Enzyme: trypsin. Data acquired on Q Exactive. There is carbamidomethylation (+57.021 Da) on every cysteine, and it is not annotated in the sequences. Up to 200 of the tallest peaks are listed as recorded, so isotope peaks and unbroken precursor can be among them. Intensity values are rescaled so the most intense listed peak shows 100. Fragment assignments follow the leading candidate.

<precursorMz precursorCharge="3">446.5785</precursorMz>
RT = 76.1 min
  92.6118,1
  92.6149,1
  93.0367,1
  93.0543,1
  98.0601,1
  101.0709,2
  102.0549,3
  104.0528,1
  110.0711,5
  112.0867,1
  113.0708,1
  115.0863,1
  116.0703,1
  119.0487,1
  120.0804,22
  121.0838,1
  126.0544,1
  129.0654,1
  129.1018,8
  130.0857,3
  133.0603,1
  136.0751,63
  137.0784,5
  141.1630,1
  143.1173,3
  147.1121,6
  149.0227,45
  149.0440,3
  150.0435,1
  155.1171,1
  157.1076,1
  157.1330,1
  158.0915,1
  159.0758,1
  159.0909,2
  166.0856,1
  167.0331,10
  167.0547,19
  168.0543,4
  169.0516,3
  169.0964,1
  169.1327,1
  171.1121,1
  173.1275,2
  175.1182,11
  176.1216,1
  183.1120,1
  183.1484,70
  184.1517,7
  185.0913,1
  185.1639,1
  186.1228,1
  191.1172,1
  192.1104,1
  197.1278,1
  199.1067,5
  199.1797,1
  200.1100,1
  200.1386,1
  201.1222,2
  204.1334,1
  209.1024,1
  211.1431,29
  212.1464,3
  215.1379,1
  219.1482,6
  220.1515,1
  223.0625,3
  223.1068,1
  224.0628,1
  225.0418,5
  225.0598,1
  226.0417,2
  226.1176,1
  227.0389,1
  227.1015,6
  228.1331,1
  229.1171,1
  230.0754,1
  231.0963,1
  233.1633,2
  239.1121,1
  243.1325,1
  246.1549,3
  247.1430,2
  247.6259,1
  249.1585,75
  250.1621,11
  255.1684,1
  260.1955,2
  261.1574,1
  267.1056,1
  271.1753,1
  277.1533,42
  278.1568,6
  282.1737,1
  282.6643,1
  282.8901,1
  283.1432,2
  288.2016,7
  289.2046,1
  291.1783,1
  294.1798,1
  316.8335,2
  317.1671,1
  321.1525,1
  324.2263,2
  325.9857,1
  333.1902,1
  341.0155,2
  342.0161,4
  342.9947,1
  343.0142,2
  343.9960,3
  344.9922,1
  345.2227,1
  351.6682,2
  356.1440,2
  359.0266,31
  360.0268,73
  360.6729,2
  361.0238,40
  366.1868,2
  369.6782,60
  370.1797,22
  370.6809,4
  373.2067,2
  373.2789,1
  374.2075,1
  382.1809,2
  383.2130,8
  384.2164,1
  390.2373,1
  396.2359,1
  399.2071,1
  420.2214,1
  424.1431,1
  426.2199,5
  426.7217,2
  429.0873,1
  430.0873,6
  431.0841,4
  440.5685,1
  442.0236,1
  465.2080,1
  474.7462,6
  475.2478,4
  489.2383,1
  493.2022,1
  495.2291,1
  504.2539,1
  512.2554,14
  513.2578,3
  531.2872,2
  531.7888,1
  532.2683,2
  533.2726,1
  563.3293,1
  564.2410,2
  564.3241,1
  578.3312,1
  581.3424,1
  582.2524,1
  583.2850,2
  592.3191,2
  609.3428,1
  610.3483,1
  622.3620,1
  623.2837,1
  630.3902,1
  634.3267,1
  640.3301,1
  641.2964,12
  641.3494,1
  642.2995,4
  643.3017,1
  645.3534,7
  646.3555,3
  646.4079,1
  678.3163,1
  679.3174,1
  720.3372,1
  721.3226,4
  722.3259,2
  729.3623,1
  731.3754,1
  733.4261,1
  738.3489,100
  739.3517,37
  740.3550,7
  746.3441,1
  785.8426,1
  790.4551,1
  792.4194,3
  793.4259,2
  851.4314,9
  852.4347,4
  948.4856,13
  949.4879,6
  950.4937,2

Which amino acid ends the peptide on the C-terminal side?
It is arginine (R).

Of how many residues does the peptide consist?
11 residues.

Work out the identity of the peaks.
102.0549 = immonium E, 110.0711 = immonium H, 112.0867 = immonium R-NH3, 136.0751 = immonium Y, 137.0784 = immonium Y isotope, 157.1076 = y1-H2O, 158.0915 = y1-NH3, 175.1182 = y1, 176.1216 = y1 isotope, 183.1484 = int IP-CO, 184.1517 = int IP-CO isotope, 192.1104 = y3 2+, 199.1067 = int PE-CO, 200.1100 = int PE-CO isotope, 209.1024 = int HA, 211.1431 = int IP, 212.1464 = int IP isotope, 227.1015 = int PE, 239.1121 = int EH-CO, 246.1549 = y2, 247.6259 = y4-H2O 2+, 249.1585 = a2, 250.1621 = a2 isotope, 267.1056 = int EH, 277.1533 = b2, 278.1568 = b2 isotope, 316.8335 = y8 3+, 317.1671 = y8 3+ isotope, 321.1525 = y5 2+, 324.2263 = int IPL, 356.1440 = int PEE, 360.6729 = y6-H2O 2+, 366.1868 = y3-NH3, 369.6782 = y6 2+, 370.1797 = y6 2+ isotope, 370.6809 = y6 2+ 2nd isotope, 374.2075 = int YIP, 383.2130 = y3, 384.2164 = y3 isotope, 390.2373 = b3, 426.2199 = y7 2+, 426.7217 = y7 2+ isotope, 440.5685 = parent-H2O 3+, 474.7462 = y8 2+, 475.2478 = y8 2+ isotope, 493.2022 = int PEEH, 495.2291 = y4-NH3, 512.2554 = y4, 513.2578 = y4 isotope, 531.2872 = y9 2+, 531.7888 = y9 2+ isotope, 564.2410 = int PEEHA, 623.2837 = y5-H2O, 641.2964 = y5, 642.2995 = y5 isotope, 643.3017 = y5 2nd isotope, 720.3372 = y6-H2O, 721.3226 = y6-NH3, 722.3259 = y6-NH3 isotope, 738.3489 = y6, 739.3517 = y6 isotope, 740.3550 = y6 2nd isotope, 851.4314 = y7, 852.4347 = y7 isotope, 948.4856 = y8, 949.4879 = y8 isotope, 950.4937 = y8 2nd isotope

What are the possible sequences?
IYIPLPEEHAR
P(correct): 99%
Alternatives: nothing close